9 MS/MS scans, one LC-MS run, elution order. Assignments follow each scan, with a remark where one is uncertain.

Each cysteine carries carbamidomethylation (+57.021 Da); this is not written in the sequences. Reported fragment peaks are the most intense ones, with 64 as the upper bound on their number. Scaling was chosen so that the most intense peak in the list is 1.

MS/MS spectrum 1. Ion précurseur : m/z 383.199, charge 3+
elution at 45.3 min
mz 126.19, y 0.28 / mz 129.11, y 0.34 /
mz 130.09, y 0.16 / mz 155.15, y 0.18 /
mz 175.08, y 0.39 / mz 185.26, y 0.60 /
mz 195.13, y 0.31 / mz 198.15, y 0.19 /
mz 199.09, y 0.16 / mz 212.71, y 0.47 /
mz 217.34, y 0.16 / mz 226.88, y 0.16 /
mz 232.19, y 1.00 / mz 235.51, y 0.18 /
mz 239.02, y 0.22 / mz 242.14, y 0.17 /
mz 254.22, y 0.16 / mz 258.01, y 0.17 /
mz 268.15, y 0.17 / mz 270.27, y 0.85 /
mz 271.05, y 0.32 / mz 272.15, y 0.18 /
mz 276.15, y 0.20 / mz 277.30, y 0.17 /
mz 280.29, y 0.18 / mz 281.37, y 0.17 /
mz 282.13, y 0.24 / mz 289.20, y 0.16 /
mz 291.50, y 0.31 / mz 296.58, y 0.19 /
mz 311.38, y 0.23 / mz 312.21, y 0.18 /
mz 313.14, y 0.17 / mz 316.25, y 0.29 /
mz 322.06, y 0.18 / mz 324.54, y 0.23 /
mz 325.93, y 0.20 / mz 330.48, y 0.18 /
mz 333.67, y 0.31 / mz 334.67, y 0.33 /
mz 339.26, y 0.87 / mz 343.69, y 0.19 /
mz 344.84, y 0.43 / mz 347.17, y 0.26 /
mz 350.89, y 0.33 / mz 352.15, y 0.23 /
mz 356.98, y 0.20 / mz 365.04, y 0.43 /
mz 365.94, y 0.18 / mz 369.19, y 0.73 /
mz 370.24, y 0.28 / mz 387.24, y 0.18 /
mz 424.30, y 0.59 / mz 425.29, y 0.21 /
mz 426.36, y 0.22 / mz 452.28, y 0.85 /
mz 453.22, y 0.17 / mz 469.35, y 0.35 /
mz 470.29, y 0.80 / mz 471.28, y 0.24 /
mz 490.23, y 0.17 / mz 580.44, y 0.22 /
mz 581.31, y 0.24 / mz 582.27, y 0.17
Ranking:
- RIS[Phospho]LQTHGR (prob. 70%)
- RISLQT[Phospho]HGR (prob. 25%)
Precursor neutral mass: 1146.575 Da
Peaks accounted for, assuming the first: 129.11 = a1; 175.08 = y1; 185.26 = y3^2+; 226.88 = b4-H3PO4^2+ or y4-H2O^2+; 232.19 = y2; 270.27 = b2; 339.26 = b3-H3PO4; 350.89 = p-H3PO4^3+; 369.19 = y3; 470.29 = y4; 471.28 = y4 iso1

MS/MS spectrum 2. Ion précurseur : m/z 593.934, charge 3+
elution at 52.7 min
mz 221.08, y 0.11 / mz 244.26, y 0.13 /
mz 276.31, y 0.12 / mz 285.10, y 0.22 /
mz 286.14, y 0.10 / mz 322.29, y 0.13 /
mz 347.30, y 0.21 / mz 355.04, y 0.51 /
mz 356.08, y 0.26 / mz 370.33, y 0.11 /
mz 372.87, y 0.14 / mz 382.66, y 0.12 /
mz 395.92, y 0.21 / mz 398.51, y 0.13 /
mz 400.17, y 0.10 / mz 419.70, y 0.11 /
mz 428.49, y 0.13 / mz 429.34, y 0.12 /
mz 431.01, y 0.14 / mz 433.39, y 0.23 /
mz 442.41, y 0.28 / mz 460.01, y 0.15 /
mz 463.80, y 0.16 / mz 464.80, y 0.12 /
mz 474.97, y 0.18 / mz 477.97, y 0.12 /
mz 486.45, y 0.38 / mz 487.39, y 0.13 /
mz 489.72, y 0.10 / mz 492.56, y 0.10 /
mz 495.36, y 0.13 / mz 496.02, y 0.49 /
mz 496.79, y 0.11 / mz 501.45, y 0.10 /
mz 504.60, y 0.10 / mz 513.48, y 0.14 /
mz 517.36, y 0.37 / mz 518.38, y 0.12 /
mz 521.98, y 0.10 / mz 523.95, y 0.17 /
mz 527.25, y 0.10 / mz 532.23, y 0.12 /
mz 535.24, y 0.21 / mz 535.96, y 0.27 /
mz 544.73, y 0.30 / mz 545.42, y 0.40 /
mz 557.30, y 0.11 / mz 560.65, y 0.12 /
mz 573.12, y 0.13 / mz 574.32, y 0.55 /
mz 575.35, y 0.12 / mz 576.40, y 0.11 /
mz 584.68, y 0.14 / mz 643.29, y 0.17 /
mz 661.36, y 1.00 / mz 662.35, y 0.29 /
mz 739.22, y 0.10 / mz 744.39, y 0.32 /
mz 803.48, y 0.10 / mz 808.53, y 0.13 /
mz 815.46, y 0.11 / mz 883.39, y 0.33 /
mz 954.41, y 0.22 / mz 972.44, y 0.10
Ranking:
- RSSSTGT[Phospho]GSAM[Oxidation]SGGLATR (prob. 30%)
- RSS[Phospho]STGTGSAM[Oxidation]SGGLATR (prob. 15%)
- RSSS[Phospho]TGTGSAM[Oxidation]SGGLATR (prob. 15%)
- RS[Phospho]SSTGTGSAM[Oxidation]SGGLATR (prob. 15%)
- something else (prob. 25%)
Precursor neutral mass: 1778.780 Da
Peaks accounted for, assuming the first: 276.31 = y2; 347.30 = y3; 400.17 = b4-H2O; 486.45 = b10^2+; 517.36 = y5; 518.38 = y5 iso1; 557.30 = y6-NH3; 574.32 = y6; 575.35 = y6 iso1; 661.36 = y7; 662.35 = y7 iso1; 803.48 = b17^2+ or y17-H2O^2+; 808.53 = y8; 954.41 = b10-H2O; 972.44 = b10

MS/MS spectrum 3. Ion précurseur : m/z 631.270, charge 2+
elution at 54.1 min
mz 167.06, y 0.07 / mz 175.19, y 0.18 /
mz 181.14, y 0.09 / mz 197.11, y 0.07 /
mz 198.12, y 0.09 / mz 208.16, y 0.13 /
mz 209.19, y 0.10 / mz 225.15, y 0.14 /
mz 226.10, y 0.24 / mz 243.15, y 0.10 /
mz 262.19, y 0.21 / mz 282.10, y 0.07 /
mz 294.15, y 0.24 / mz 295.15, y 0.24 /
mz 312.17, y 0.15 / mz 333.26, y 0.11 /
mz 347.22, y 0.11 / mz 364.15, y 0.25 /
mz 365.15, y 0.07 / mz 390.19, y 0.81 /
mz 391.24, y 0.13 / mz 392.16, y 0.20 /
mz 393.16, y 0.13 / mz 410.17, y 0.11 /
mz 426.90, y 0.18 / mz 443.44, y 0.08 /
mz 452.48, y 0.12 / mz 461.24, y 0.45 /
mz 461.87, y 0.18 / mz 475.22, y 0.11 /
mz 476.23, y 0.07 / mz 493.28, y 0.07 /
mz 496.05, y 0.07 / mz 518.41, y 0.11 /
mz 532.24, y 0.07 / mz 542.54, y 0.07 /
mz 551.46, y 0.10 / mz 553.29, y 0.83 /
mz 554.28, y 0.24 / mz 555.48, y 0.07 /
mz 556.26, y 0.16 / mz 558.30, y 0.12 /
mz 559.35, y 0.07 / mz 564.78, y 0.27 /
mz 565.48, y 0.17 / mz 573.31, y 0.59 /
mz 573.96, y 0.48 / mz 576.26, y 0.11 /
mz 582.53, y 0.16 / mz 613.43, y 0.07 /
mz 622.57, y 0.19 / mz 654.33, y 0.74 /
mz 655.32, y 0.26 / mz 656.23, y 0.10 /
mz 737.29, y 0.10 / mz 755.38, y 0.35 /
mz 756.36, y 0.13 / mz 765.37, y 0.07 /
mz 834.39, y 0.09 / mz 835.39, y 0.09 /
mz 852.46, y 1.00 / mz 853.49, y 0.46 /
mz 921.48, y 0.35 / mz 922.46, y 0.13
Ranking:
- QNS[Phospho]PTTYGASR (prob. 99%)
Modifications: phosphorylation on S3 | Calculated mass: 1260.5136 Da | Share of listed intensity explained: 61% | Precursor neutral mass: 1260.525 Da
Peaks accounted for: 175.19 = y1; 225.15 = b2-H2O; 226.10 = b2-NH3; 243.15 = b2; 262.19 = y2; 312.17 = b3-H3PO4; 333.26 = y3; 390.19 = y4; 391.24 = y4 iso1; 392.16 = b3-H2O; 410.17 = b3; 426.90 = y8^2+; 461.24 = y9-H3PO4^2+; 518.41 = y10-H3PO4^2+; 553.29 = y5; 554.28 = y5 iso1; 582.53 = p-H3PO4^2+; 622.57 = p-H2O^2+; 654.33 = y6; 655.32 = y6 iso1; 755.38 = y7; 756.36 = y7 iso1; 834.39 = y8-H2O; 852.46 = y8; 853.49 = y8 iso1; 921.48 = y9-H3PO4; 922.46 = y9-H3PO4 iso1

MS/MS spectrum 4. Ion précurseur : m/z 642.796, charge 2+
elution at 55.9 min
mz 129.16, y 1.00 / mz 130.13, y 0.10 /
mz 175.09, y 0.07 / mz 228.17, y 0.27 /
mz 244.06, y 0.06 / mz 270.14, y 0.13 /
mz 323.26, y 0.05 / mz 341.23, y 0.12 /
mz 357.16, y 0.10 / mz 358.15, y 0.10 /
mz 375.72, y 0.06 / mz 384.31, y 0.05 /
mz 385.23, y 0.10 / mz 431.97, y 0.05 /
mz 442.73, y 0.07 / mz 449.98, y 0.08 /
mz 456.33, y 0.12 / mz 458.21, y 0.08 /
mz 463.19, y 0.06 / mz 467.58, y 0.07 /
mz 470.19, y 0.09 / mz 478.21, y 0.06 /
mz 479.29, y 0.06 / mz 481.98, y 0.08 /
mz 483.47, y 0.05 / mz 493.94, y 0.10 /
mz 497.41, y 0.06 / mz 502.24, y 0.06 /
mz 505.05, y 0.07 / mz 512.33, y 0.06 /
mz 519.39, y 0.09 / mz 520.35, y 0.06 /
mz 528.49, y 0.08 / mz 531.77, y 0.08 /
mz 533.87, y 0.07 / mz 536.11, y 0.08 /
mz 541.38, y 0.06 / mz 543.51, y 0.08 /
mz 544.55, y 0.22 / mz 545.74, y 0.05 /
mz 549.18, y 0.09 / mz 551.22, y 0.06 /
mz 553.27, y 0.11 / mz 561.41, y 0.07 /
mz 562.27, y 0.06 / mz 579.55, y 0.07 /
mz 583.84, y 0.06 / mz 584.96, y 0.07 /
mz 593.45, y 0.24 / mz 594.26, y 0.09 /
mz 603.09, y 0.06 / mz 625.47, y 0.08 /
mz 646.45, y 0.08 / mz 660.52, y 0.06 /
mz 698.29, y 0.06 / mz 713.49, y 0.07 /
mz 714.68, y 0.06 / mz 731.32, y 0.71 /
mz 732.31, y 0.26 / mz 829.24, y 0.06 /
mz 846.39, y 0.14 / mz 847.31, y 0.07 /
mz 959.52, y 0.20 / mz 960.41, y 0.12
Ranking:
- VKIDPDS[Phospho]STDK (prob. 40%)
- VKIDPDSST[Phospho]DK (prob. 30%)
- VKIDPDSS[Phospho]TDK (prob. 25%)
Precursor neutral mass: 1283.577 Da
Peaks accounted for, assuming the first: 129.16 = y1-H2O; 228.17 = b2; 244.06 = y2-H2O; 323.26 = b3-H2O; 341.23 = b3; 456.33 = b4; 519.39 = y5-H3PO4; 544.55 = y10-H3PO4^2+; 553.27 = b5; 593.45 = y10^2+; 731.32 = y7-H3PO4; 829.24 = y7; 846.39 = y8-H3PO4; 847.31 = y8-H3PO4 iso1; 959.52 = y9-H3PO4; 960.41 = y9-H3PO4 iso1

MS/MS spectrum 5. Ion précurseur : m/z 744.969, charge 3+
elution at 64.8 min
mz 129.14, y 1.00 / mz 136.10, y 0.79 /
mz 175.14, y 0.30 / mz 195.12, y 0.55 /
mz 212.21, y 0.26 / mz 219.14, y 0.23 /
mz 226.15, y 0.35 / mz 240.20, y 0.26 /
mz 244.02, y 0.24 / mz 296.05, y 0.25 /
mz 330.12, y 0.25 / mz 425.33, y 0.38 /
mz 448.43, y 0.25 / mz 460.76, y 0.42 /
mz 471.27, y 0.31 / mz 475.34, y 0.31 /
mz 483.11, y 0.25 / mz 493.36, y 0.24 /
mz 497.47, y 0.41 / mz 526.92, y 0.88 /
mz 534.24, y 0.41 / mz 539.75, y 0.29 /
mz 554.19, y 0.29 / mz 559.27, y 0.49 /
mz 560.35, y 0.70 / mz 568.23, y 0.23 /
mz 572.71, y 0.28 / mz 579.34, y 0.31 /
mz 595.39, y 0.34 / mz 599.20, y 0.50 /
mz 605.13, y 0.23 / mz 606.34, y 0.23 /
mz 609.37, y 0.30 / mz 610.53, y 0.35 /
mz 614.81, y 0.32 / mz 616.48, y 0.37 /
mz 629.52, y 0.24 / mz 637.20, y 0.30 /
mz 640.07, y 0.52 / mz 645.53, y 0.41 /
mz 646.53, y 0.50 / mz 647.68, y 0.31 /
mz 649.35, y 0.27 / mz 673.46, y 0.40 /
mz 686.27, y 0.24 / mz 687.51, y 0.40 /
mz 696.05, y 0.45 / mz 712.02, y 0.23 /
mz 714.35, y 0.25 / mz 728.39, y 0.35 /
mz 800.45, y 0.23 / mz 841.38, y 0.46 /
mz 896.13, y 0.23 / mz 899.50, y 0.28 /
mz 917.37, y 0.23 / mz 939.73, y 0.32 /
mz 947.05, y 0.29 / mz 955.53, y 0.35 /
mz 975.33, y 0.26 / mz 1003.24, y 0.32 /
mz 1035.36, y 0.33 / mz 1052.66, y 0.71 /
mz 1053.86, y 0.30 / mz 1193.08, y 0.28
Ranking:
- GHTS[Phospho]SISSYT[Phospho]PNQNEHASR (prob. 25%)
- GHTSS[Phospho]ISSYT[Phospho]PNQNEHASR (prob. 20%)
- GHTS[Phospho]S[Phospho]ISSYTPNQNEHASR (prob. 10%)
- GHTSSISS[Phospho]YT[Phospho]PNQNEHASR (prob. 10%)
- something else (prob. 35%)
Precursor neutral mass: 2231.885 Da
Peaks accounted for, assuming the first: 136.10 = Imm-Y; 175.14 = y1; 195.12 = b2; 244.02 = y2-H2O; 296.05 = b3; 526.92 = y9^2+; 568.23 = y10-H3PO4^2+; 599.20 = y5; 640.07 = b11^2+; 712.02 = b13-H3PO4^2+; 841.38 = y7; 955.53 = y8; 1052.66 = y9; 1053.86 = y9 iso1

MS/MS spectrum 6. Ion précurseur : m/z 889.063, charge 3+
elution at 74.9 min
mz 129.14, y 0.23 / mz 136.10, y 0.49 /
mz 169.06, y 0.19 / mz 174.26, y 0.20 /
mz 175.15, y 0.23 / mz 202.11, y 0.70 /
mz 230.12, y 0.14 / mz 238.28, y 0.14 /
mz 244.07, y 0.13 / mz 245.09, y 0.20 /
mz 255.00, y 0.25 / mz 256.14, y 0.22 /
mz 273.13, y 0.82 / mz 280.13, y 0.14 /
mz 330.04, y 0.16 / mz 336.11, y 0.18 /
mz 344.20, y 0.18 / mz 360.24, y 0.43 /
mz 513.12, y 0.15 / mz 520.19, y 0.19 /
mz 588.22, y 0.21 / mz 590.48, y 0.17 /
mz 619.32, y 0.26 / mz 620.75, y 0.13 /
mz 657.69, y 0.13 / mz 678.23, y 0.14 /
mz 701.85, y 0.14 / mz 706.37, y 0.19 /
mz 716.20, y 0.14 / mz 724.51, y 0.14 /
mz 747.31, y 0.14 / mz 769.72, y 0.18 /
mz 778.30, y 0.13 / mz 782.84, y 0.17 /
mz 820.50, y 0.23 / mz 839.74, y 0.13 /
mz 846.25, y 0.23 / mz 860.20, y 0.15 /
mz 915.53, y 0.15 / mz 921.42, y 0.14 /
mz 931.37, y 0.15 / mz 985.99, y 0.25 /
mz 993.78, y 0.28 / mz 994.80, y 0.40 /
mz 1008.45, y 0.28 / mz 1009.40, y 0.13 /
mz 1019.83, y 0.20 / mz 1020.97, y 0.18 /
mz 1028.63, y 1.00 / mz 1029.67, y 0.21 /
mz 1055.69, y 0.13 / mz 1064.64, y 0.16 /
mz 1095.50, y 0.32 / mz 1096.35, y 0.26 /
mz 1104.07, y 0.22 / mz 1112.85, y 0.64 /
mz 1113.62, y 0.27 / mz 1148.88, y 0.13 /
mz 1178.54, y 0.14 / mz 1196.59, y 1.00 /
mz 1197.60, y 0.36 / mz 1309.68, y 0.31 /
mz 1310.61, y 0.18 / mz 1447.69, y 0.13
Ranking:
- NSAAPAS[Phospho]PLSNEHITSSTNSGSDANR (prob. 80%)
- NSAAPASPLS[Phospho]NEHITSSTNSGSDANR (prob. 15%)
Precursor neutral mass: 2664.167 Da
Peaks accounted for, assuming the first: 175.15 = y1; 202.11 = b2; 238.28 = y4^2+; 245.09 = a3; 273.13 = b3; 344.20 = b4; 360.24 = y3; 619.32 = y6; 706.37 = y7; 820.50 = y8 or b16-H2O^2+; 921.42 = y9; 1008.45 = y10; 1009.40 = y10 iso1; 1028.63 = y20-H3PO4^2+; 1095.50 = y11; 1096.35 = y11 iso1; 1112.85 = y21^2+ or y22-H3PO4^2+; 1178.54 = y12-H2O; 1196.59 = y12; 1197.60 = y12 iso1; 1309.68 = y13; 1310.61 = y13 iso1

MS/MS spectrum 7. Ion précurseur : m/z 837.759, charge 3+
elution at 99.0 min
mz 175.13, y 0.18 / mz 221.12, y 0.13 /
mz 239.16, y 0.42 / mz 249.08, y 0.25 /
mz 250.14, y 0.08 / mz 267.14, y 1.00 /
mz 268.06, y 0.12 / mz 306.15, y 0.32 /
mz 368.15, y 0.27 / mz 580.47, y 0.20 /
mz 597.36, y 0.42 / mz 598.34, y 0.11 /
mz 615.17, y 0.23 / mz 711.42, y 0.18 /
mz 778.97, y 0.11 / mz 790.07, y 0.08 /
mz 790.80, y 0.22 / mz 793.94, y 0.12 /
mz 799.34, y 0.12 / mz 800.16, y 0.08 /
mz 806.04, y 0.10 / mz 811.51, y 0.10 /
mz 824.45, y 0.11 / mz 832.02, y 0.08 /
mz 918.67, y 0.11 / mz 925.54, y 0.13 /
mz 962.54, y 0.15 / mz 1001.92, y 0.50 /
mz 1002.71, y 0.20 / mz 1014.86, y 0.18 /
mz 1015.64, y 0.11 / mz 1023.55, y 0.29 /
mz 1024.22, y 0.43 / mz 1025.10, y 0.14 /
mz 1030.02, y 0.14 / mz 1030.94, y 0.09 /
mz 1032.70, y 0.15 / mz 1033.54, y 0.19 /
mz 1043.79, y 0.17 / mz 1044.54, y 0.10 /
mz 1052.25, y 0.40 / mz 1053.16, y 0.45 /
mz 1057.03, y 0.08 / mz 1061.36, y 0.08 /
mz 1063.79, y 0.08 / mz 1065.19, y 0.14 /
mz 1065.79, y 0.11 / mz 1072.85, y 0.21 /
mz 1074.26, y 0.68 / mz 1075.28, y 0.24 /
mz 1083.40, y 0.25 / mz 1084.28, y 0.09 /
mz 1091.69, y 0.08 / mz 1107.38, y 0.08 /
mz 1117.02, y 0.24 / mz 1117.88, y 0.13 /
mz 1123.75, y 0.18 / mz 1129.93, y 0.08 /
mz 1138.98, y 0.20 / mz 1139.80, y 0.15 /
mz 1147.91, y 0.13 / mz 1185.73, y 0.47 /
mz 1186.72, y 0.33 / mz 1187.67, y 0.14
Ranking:
- HETPLNIRPTS[Phospho]PYTLNPPVER (prob. 90%)
- HETPLNIRPT[Phospho]SPYTLNPPVER (prob. 5%)
Modifications: phosphorylation on S11 | Calculated mass: 2510.2319 Da | Share of listed intensity explained: 44% | Precursor neutral mass: 2510.255 Da
Peaks accounted for, assuming the first: 175.13 = y1; 239.16 = a2; 249.08 = b2-H2O; 267.14 = b2; 368.15 = b3; 580.47 = b10^2+; 597.36 = y5; 598.34 = y5 iso1; 711.42 = y6; 793.94 = b13^2+; 824.45 = y7; 832.02 = p-H2O^3+; 918.67 = y16-H3PO4^2+; 925.54 = y8; 1024.22 = y17^2+; 1063.79 = y18-H2O^2+; 1072.85 = y18^2+; 1074.26 = y19-H3PO4^2+; 1185.73 = y10; 1186.72 = y10 iso1

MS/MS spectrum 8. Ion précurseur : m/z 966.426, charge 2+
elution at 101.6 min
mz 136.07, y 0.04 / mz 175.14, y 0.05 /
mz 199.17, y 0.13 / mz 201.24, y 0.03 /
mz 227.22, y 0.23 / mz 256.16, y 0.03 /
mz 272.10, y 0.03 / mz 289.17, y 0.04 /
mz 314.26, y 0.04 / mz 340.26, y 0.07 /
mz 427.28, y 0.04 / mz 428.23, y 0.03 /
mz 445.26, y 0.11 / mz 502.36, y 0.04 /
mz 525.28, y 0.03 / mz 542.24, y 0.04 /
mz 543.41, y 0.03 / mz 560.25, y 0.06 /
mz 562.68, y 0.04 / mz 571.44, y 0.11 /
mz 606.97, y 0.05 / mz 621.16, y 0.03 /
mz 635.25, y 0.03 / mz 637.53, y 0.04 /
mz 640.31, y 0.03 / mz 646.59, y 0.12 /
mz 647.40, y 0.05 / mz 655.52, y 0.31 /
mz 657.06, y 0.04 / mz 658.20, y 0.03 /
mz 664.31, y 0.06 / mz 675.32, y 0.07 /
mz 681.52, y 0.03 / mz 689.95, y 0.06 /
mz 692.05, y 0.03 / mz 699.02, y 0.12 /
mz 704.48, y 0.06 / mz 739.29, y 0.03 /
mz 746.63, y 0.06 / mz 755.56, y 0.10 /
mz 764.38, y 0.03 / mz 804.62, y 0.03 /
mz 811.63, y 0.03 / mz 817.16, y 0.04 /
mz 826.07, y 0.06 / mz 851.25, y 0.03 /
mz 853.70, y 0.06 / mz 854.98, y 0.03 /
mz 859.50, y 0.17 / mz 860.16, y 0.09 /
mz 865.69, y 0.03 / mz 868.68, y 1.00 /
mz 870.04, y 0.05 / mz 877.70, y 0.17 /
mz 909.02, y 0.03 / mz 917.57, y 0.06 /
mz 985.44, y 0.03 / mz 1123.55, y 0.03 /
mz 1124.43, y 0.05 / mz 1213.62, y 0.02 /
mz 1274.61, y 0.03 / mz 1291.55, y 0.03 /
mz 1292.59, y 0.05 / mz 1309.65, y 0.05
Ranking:
- LLLSPAS[Phospho]S[Phospho]NVDDDRNR (prob. 50%)
- LLLS[Phospho]PASS[Phospho]NVDDDRNR (prob. 30%)
- LLLS[Phospho]PAS[Phospho]SNVDDDRNR (prob. 20%)
Precursor neutral mass: 1930.837 Da
Peaks accounted for, assuming the first: 175.14 = y1; 199.17 = a2; 227.22 = b2; 272.10 = y2-NH3; 289.17 = y2; 340.26 = b3; 445.26 = y3; 502.36 = y8^2+; 542.24 = y4-H2O; 560.25 = y4; 655.52 = y11-H3PO4^2+; 664.31 = b7-H3PO4; 675.32 = y5; 985.44 = y8-H2O; 1124.43 = b10-H2O; 1274.61 = b12-H3PO4

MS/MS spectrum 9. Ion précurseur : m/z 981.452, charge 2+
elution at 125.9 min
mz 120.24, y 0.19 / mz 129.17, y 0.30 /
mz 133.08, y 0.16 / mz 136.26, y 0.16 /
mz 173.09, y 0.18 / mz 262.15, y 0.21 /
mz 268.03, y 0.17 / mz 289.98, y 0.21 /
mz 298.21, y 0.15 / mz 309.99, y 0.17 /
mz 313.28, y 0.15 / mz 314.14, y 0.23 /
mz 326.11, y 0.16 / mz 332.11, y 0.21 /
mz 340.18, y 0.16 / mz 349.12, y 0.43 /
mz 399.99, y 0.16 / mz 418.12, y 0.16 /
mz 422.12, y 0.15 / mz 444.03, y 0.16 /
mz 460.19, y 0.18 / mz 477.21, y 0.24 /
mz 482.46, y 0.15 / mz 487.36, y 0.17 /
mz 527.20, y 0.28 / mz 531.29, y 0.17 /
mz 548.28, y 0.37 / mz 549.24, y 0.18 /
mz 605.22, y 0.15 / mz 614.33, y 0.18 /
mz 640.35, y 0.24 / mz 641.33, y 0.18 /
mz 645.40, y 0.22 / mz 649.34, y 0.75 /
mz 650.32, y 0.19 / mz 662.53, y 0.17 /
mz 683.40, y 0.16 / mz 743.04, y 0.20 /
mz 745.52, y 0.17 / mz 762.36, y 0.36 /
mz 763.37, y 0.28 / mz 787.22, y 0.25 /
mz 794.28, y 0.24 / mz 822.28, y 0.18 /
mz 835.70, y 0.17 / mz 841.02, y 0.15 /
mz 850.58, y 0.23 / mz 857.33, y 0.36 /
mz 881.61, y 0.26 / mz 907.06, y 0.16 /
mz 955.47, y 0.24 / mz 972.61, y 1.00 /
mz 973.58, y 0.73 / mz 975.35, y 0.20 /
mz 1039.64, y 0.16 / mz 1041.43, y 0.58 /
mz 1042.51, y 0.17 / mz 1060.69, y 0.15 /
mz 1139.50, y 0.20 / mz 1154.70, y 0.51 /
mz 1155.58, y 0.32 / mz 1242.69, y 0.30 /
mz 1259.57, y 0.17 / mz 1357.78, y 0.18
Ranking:
- NSFCNSLS[Phospho]PILTATNSR (prob. 95%)
Modifications: phosphorylation on S8 | Calculated mass: 1960.8714 Da | Share of listed intensity explained: 33% | Precursor neutral mass: 1960.889 Da
Peaks accounted for: 262.15 = y2; 332.11 = b3-NH3; 349.12 = b3; 460.19 = y4-NH3; 477.21 = y4; 531.29 = y5-NH3; 548.28 = y5; 549.24 = y5 iso1; 605.22 = b5-H2O; 649.34 = y6; 650.32 = y6 iso1; 762.36 = y7; 1041.43 = y10-H3PO4; 1042.51 = y10-H3PO4 iso1; 1139.50 = y10; 1154.70 = y11-H3PO4; 1155.58 = y11-H3PO4 iso1

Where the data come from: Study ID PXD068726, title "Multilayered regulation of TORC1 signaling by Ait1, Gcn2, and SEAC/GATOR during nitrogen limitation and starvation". Organism of origin: Saccharomyces cerevisiae. Digest: trypsin. Instrument of acquisition: Orbitrap Fusion Lumos. Expect fragment mass errors of up to 0.5 m/z.